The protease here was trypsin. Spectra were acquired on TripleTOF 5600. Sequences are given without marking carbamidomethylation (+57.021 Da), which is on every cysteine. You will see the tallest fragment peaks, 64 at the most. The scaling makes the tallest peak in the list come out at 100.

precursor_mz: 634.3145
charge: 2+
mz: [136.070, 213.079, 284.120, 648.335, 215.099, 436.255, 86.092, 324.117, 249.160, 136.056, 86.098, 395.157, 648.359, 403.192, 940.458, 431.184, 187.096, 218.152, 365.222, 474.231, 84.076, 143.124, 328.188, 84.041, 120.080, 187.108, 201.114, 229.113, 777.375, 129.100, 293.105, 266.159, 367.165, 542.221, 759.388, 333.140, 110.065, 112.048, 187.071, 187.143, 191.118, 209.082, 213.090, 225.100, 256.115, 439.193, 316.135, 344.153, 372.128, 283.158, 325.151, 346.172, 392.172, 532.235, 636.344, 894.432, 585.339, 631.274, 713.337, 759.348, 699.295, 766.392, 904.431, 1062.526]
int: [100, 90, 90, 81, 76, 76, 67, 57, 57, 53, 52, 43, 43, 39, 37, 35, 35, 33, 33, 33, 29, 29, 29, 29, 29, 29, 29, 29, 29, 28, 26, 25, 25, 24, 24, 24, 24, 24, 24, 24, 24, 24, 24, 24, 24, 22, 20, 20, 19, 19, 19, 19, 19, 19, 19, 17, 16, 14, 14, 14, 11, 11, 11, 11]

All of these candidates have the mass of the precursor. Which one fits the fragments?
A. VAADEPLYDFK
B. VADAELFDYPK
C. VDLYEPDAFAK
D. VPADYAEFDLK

It is C, VDLYEPDAFAK. Ion types: b and y; matched: 0 for A, 0 for B, 8 for C and 0 for D.

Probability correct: 99%
Matched peaks:
86.098 → Imm-L/I
120.080 → Imm-F
187.108 → a2
215.099 → b2
218.152 → y2
328.188 → b3
365.222 → y3
436.255 → y4
648.335 → y6
777.375 → y7
940.458 → y8